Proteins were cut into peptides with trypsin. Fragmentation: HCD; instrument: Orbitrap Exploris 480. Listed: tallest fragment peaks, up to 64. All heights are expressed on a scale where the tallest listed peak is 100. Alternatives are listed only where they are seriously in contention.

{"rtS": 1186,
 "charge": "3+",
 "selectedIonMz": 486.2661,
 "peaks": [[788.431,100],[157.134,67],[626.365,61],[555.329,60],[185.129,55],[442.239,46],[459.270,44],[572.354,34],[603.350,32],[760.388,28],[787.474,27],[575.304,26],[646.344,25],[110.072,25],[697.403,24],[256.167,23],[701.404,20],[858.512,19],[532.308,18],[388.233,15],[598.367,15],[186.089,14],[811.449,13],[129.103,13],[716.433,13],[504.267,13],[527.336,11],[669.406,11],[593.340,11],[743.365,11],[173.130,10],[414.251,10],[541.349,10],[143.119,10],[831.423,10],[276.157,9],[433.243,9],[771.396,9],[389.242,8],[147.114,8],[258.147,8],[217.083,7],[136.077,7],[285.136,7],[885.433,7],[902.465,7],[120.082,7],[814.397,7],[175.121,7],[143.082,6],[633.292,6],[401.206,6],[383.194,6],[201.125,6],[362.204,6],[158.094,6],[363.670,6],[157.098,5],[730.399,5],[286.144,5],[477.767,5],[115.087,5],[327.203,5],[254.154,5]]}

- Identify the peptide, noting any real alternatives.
  REGVLAANAADLEK
Estimated confidence: almost certain

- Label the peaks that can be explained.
  626.365 = b6+, 555.329 = b5+, 442.239 = b4+, 760.388 = y7+, 575.304 = y5+, 646.344 = y6+, 697.403 = b7+, 598.367 = a6+, 811.449 = b8+, 129.103 = y1-H2O+, 504.267 = y4+, 527.336 = a5+, 669.406 = a7+, 743.365 = y7-NH3+, 414.251 = a4+, 831.423 = y8+, 276.157 = y2+, 389.242 = y3+, 147.114 = y1+, 258.147 = y2-H2O+, 885.433 = y9-NH3+, 902.465 = y9+, 814.397 = y8-NH3+
Looks chimeric with: IAALAVAASGK [z=2] - 185.129 = b2+, 256.167 = b3+, 362.204 = y4+, 433.243 = y5+, 532.308 = y6+, 603.350 = y7+, 716.433 = y8+, 787.474 = y9+, 858.512 = y10+